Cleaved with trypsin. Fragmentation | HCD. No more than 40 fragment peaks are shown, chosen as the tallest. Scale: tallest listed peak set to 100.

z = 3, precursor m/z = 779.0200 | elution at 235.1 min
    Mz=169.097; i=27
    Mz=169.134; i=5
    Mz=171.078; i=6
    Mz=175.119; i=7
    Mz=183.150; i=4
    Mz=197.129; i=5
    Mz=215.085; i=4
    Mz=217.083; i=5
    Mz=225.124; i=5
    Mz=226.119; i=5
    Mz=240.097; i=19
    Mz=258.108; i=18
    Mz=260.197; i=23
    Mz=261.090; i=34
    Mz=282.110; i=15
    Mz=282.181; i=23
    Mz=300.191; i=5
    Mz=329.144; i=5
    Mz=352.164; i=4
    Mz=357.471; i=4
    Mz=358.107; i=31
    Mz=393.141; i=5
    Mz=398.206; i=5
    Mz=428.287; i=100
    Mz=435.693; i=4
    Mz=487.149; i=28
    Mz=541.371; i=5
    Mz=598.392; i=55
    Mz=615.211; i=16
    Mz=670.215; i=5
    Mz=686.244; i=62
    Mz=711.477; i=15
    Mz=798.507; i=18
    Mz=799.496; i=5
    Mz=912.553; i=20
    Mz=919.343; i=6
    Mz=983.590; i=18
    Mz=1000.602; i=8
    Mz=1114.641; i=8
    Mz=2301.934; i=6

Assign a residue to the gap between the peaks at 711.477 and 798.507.
Observed 87.030, residue mass 87.032, matched to serine (S).

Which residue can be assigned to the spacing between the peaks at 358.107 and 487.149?
The gap is 129.042, which matches glutamate (E), residue mass 129.043.

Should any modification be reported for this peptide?
Yes, list cyclisation to pyroglutamate on the N-terminus.

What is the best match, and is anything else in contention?
[Gln->pyro-Glu]-QDMEQAMTSSEMANSLGLPALK
Assignment confidence: 0.90

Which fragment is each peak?
mz,ion
428.287,y4
686.244,b6
598.392,y6
261.090,ME internal
358.107,b3
487.149,b4
169.097,PA internal
282.181,LPA internal
260.197,y2
912.553,y9
240.097,EQ-H2O internal
258.108,EQ internal
798.507,y8
983.590,y10
615.211,b5
711.477,y7
1114.641,y11
217.083,SE internal
541.371,y5
329.144,EQA internal